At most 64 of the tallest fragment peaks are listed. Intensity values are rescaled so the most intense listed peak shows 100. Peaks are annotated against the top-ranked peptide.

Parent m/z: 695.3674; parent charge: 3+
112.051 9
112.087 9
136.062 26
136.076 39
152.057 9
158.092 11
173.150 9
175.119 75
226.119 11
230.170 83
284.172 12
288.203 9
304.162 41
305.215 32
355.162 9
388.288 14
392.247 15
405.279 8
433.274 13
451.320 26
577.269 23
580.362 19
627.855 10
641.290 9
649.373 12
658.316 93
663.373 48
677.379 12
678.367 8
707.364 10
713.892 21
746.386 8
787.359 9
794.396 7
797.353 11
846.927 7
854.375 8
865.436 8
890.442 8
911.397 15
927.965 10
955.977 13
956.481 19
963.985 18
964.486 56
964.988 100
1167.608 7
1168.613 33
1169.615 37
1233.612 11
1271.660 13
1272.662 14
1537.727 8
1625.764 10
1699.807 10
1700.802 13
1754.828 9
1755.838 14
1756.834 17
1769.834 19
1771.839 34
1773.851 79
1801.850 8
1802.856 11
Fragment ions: 112.087 = R-NH3 immonium, 158.092 = y1-NH3, 175.119 = y1, 304.162 = y2, 305.215 = intact tag, 355.162 = EPQ internal, 392.247 = b1, 641.290 = y5-NH3, 649.373 = b9 2+, 658.316 = y5, 707.364 = b6, 713.892 = b10 2+, 746.386 = y11 2+, 787.359 = y6, 794.396 = b7, 846.927 = y14 2+, 865.436 = b8
Proposed sequence: (tmtpro)-SGSGGGSAK(tmtpro)EPQEER, almost certain, 99%
Mods: a TMTpro tag on the N-terminus and a TMTpro tag on K9
Molecular formula: C73[13C]14H144N22[15N]4O32
Intensity explained: 27%
Protein match: Serine/threonine-protein kinase WNK1 (WNK1, Q9H4A3)
Position in protein: 183-197
Taxon: Homo sapiens
Neutral mass: 2083.080 Da

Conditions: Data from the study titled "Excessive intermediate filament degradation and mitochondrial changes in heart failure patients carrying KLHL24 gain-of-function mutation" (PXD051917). Biological source: Homo sapiens. Digestion enzyme: trypsin. For these measurements the instrument was Orbitrap Exploris 480 and fragmentation was done by HCD.